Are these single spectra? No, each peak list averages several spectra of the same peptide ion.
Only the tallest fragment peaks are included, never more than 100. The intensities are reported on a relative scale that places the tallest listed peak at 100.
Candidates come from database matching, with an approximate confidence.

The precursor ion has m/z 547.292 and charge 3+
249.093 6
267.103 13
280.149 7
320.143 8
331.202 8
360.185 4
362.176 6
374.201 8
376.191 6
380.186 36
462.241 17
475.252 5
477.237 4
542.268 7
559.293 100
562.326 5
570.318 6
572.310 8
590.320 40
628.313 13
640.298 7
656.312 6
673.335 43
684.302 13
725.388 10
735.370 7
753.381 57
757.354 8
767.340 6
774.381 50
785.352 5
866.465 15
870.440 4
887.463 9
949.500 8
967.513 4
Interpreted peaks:
- 249.09: b2-H2O
- 267.10: b2
- 280.15: y5(2+)
- 331.20: y3
- 362.18: b3-H2O
- 374.20: int(PIY)
- 380.19: b3
- 462.24: y4
- 475.25: b8-H2O(2+)
- 477.24: b4
- 542.27: y5-NH3
- 559.29: y5
- 562.33: a5
- 572.31: b5-H2O
- 590.32: b5
- 656.31: y6-NH3
- 673.34: y6
- 725.39: a6
- 735.37: b6-H2O
- 753.38: b6
- 757.35: y7-NH3
- 774.38: y7
- 866.47: b7
- 870.44: y8-NH3
- 887.46: y8
- 949.50: b8-H2O
- 967.51: b8
Candidates, best first:
1. EHIPIYITNPMVGR	0.99
Monoisotopic mass: 1638.8552 Da
Explained intensity: 88%
Protein: Small ribosomal subunit protein uS19c (rps19-A, P06588)
Residues: 55-68
Species: Zea mays

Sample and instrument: The sample was sourced from Zea mays. Fragmentation mode: CID.